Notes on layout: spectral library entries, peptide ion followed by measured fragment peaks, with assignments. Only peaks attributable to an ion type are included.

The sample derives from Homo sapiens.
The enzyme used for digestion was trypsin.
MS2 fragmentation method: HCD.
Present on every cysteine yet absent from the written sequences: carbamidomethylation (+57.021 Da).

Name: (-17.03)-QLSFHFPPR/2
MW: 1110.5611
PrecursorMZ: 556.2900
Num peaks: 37
110.072 29 Imm-H
112.088 1 Imm-R-NH3
120.081 22 Imm-F
158.093 2 y1-NH3
175.119 21 y1
197.129 2 a2
207.113 3 b2-H2O
225.124 2 b2
245.129 1 int FP
255.146 3 y2-NH3
257.140 8 int FH-CO
272.172 8 y2
285.135 9 int FH
312.156 4 b3
327.180 19 y5++
351.214 6 y3-H2O
352.197 6 y3-NH3
354.156 1 int SFH-H2O
369.225 100 y3
372.168 2 int SFH
400.715 3 y6++
432.203 1 int FHF
441.215 2 b4-H2O
444.230 5 y7++
499.265 2 y4-NH3
516.294 58 y4
547.285 2 precursor-H2O++
547.786 2 precursor-H2O++ M+1
568.289 31 a5
578.273 1 b5-H2O
596.284 50 b5
653.353 23 y5
715.357 14 a6
743.352 17 b6
800.425 3 y6
840.401 2 b7
887.450 3 y7
Confidence: 0.99